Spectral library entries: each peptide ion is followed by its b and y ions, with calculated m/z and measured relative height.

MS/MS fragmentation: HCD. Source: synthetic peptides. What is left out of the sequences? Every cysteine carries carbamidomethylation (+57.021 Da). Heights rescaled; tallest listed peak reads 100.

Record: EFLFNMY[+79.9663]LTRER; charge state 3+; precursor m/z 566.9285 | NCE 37
175.119   37 <y1>
277.118   15 <b2>
304.162   10 <y2>
337.701   10 <y5²⁺>
459.216   16 <y6²⁺>
524.736   42 <y7²⁺>
561.310   10 <y4>
581.757   79 <y8²⁺>
655.292   100 <y9²⁺>
711.834   26 <y10²⁺>
917.424   17 <y6>
1048.465   10 <y7>
1162.507   6 <y8>

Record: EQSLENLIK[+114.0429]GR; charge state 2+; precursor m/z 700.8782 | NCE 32
175.119   9 <y1>
232.140   49 <y2>
258.108   25 <b2>
345.140   15 <b3>
407.748   1 <y6²⁺>
458.225   3 <b4>
472.270   1 <y7²⁺>
474.278   68 <y3>
572.328   2 <y9²⁺>
587.267   3 <b5>
587.362   71 <y4>
700.446   47 <y5>
814.489   94 <y6>
943.532   100 <y7>
1056.616   35 <y8>
1143.648   96 <y9>

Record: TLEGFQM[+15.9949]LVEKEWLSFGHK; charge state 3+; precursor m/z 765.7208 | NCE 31
147.113   11 <y1>
215.139   82 <b2>
341.193   7 <y3>
344.182   5 <b3>
488.262   5 <y4>
575.294   23 <y5>
688.378   16 <y6>
810.416   18 <y13²⁺>
874.457   23 <y7>
947.980   14 <y15²⁺>
976.490   64 <y16²⁺>
1003.500   11 <y8>
1041.012   100 <y17²⁺>
1097.554   5 <y18²⁺>
1131.595   7 <y9>
1260.637   5 <y10>
1359.706   5 <y11>

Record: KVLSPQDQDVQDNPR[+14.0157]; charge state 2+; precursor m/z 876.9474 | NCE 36
189.135   10 <y1>
228.171   6 <b2>
286.187   22 <y2>
341.255   7 <b3>
400.230   77 <y3>
428.287   22 <b4>
515.257   8 <y4>
643.316   26 <y5>
663.308   28 <y11²⁺>
742.384   45 <y6>
768.425   6 <b7>
857.411   19 <y7>
985.470   46 <y8>
1100.497   38 <y9>
1228.555   9 <y10>
1325.608   100 <y11>
1412.640   41 <y12>
1525.724   17 <y13>

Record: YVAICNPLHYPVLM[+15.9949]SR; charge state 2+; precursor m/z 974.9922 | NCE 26
262.151   8 <y2>
263.139   18 <b2>
334.176   43 <b3>
447.260   18 <b4>
522.270   10 <y4>
671.850   17 <y11²⁺>
718.392   78 <y6>
721.334   13 <b6>
751.866   42 <y12²⁺>
808.408   55 <y13²⁺>
818.387   10 <b7>
843.926   100 <y14²⁺>
844.420   10 <b14²⁺>
881.455   89 <y7>
893.461   12 <y15²⁺>
931.471   11 <b8>
1018.514   42 <y8>
1068.530   63 <b9>
1131.598   13 <y9>
1228.651   89 <y10>
1231.593   72 <b10>
1342.694   35 <y11>
1427.714   14 <b12>
1502.724   42 <y12>
1540.798   10 <b13>
1615.808   10 <y13>
1686.845   11 <y14>
1687.833   13 <b14>